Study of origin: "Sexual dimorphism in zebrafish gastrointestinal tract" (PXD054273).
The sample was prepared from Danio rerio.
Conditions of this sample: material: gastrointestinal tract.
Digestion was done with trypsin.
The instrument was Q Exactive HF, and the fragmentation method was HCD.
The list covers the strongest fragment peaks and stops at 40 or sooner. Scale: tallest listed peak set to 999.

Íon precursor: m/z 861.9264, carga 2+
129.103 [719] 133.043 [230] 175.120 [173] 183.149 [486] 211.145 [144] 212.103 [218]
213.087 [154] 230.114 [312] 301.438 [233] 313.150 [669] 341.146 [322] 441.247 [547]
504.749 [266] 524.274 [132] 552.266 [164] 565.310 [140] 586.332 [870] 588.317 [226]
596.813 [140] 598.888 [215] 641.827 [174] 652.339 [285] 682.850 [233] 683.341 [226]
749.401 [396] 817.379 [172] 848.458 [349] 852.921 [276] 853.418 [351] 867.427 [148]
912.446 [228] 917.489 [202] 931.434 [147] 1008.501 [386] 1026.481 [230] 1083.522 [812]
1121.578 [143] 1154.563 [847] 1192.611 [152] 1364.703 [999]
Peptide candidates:
  QTEPIAGNYYPINSR, 99%
Modifications: none; Formula: C76H115N21O25; Precursor error: +0.6 ppm; Intensity explained: 58%; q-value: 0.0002; Protein: Alpha-mannosidase (man2b1, A0A8M2BH83); Species: Danio rerio
Assigned peaks:
* 1364.703 = y12
* 586.332 = y5
* 1154.563 = y10
* 1083.522 = y9
* 183.149 = PI-CO internal
* 749.401 = y6
* 1008.501 = y8-H2O
* 853.418 = prec-NH3^2+
* 341.146 = b3-H2O
* 230.114 = b2
* 852.921 = prec-H2O^2+
* 504.749 = y8-H2O^2+
* 682.850 = y12^2+
* 912.446 = y7
* 212.103 = b2-H2O
* 175.120 = y1
* 552.266 = b5-NH3
* 213.087 = b2-NH3
* 211.145 = PI internal